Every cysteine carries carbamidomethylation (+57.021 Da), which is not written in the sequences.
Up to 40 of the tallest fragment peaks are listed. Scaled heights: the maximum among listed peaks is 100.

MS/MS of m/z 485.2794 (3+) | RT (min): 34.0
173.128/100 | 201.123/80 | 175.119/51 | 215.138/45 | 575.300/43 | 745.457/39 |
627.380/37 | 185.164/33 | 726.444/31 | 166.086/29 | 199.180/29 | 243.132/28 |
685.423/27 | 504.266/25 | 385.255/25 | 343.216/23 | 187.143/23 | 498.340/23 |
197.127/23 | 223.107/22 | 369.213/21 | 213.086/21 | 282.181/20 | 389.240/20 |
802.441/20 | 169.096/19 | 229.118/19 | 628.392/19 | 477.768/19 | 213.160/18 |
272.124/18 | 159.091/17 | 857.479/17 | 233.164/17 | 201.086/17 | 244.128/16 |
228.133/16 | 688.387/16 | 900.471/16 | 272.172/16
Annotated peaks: y7 685.423 | y7++ 343.216 | y9 857.479 | y10++ 477.768 | b2 201.123 | b3-H2O 282.181 | b4-H2O 369.213 | a2 173.128
Call: TVVSIPN(deam)GPSALAVK
Match confidence: likely, 65%
Other possibilities: n/a

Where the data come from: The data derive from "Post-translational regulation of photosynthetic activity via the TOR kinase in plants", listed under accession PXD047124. The sample analysed here came from Nicotiana benthamiana. Sample conditions: material: leaf; treatment: biotin labelling; time: 2 h; extract: streptavidin enrichment of biotinylated proteins. The protein sample was treated with trypsin for digestion. Instrument used: Q Exactive. Fragmentation used: HCD.